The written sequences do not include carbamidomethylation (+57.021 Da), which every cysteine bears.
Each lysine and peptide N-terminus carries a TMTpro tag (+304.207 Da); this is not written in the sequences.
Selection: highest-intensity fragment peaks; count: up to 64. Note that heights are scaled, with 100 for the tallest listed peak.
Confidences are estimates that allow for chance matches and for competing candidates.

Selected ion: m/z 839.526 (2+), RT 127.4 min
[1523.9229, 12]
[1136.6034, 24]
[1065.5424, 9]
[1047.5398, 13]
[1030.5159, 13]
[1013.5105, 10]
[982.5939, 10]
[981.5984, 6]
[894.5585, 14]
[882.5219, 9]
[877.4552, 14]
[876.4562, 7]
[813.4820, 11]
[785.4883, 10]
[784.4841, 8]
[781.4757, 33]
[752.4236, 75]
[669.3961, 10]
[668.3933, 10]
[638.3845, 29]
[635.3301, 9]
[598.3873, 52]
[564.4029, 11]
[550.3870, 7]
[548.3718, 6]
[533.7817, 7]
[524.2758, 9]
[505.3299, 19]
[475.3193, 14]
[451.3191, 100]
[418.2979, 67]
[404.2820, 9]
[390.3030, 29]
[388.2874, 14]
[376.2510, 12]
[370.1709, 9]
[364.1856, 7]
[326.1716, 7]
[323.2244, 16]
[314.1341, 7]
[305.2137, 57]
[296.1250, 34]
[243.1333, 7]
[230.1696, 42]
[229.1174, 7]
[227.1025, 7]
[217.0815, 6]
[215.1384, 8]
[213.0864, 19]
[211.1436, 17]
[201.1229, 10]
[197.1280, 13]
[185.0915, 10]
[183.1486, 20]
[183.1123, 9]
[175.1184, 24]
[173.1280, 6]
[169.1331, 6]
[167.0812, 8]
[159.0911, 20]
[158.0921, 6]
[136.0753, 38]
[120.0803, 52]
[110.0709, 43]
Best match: ISYLLSVFK (high, 99%)
Formula: C69[13C]14H134N12[15N]4O19 | Calculated mass: 1677.0362 Da | Explained intensity: 41% | Bonds covered: 8 of 8 | Source protein: Inositol 1,4,5-trisphosphate-gated calcium channel ITPR3 (Itpr3, P70227) | Residues: 987-995 | Protein's organism: Mus musculus | Order not shown by the fragments: none
Matched peaks:
- 451.3191: y1
- 418.2979: b1
- 305.2137: cleaved tag
- 120.0803: imm F
- 598.3873: y2
- 136.0753: imm Y
- 781.4757: b4
- 390.3030: a1
- 505.3299: b2
- 894.5585: b5
- 668.3933: b3
- 784.4841: y4
- 364.1856: int(SYL)
- 981.5984: b6

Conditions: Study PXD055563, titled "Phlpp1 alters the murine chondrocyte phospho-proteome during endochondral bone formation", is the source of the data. The sample was taken from Mus musculus. Conditions of this sample: material: chondrocytes; extract: total protein (unenriched); fraction: 02. Digestion enzyme: trypsin. The instrument in this experiment was Orbitrap Fusion Lumos.